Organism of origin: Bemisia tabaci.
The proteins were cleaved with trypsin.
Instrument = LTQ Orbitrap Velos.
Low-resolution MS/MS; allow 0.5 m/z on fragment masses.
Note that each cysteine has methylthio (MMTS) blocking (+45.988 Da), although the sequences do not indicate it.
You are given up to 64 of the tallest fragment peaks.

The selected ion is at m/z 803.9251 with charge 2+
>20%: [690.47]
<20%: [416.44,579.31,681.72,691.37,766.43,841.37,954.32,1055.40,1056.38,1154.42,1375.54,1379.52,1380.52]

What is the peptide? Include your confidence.
NIPQVTLCLYALGR
Assignment confidence: very high, 99%

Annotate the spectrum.
y5 at 579.31 | y12^2 at 690.47 | b7 at 766.43 | y7 at 841.37 | y9 at 1055.40 | y9 isotope at 1056.38 | b12 at 1375.54 | y12 at 1379.52 | y12 isotope at 1380.52

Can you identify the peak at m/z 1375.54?
The peak at m/z 1375.54 is assigned to b12, which represents the first 12 residues (NIPQVTLCLYAL), charge 1+.

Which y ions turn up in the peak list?
y5, y7, y9 and y12.

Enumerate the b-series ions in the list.
b7 and b12.